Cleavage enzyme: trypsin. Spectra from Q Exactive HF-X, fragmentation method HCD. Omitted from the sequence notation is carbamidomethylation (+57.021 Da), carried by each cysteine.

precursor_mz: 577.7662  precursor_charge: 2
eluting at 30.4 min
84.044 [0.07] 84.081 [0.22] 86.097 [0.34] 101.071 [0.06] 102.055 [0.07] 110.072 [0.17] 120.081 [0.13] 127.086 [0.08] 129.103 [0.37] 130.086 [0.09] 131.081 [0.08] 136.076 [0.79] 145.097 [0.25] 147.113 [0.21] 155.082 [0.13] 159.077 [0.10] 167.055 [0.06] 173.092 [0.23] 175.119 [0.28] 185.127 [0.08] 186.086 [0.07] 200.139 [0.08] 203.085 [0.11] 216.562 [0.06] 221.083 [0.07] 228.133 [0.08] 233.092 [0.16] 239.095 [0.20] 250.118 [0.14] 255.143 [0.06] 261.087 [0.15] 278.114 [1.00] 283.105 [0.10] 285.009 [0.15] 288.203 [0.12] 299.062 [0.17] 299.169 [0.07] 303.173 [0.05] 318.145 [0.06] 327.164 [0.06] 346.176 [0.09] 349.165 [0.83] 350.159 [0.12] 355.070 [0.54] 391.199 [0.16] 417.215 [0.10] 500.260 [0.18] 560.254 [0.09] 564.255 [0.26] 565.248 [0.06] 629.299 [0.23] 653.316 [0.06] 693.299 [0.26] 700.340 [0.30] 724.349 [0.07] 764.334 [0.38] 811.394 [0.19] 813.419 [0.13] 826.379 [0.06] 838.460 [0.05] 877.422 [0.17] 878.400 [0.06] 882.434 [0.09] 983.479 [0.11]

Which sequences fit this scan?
{"YNLAEGGM(ox)GAR": "99%"}

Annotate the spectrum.
| m/z | ion |
|---|---|
| 84.044 | Imm-E-H2O |
| 86.097 | Imm-L/I |
| 102.055 | Imm-E |
| 136.076 | Imm-Y |
| 175.119 | y1 |
| 250.118 | a2 |
| 261.087 | b2-NH3 |
| 278.114 | b2 |
| 299.169 | int(NLA) |
| 303.173 | y3 |
| 391.199 | b3 |
| 500.260 | y6-CH4SO |
| 564.255 | y6 |
| 629.299 | y7-CH4SO |
| 693.299 | y7 |
| 700.340 | y8-CH4SO |
| 764.334 | y8 |
| 813.419 | y9-CH4SO |
| 877.422 | y9 |

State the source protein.
C2 domain-containing protein (Esi_0008_0201, D7G742), residues 488 to 498.

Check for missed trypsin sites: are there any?
No missed sites.